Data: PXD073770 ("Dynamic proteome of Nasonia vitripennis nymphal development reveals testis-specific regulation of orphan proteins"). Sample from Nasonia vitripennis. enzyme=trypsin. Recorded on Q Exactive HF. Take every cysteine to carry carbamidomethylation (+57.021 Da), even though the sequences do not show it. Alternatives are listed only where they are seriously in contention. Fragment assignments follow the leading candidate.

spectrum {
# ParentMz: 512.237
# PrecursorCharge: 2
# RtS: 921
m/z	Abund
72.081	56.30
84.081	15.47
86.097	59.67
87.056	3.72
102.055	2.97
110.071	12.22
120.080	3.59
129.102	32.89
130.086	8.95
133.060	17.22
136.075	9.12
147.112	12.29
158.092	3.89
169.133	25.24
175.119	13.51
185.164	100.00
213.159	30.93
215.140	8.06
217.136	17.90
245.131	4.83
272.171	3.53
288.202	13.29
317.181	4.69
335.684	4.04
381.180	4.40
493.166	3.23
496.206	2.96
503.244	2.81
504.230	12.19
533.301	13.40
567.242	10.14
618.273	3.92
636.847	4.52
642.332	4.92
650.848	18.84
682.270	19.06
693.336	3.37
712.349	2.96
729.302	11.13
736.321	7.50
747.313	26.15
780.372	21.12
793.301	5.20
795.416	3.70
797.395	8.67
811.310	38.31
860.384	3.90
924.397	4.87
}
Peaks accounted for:
147.112 y1 +K
381.180 y3 +M[Oxidation]S
496.206 y4 +D
567.242 y5 +A
682.270 y6 +D
811.310 y7 +E
924.397 y8 +L
213.159 b2 +VL
129.102 y1-H2O
130.086 y1-NH3
317.181 y3-CH4SO
503.244 y5-CH4SO
618.273 y6-CH4SO
747.313 y7-CH4SO
793.301 y7-H2O
185.164 a2
72.081 immonium V
84.081 immonium K-NH3
86.097 immonium L/I
102.055 immonium E
Possible peptides:
1. VLEDADM[Oxidation]SK	0.99
Formula: C41H70N10O18S; Share of listed intensity explained: 63%; Cleavages seen: 7 of 8; Protein: Delta-aminolevulinic acid dehydratase (100120866, A0A7M7G5S9); Precursor neutral mass: 1022.459 Da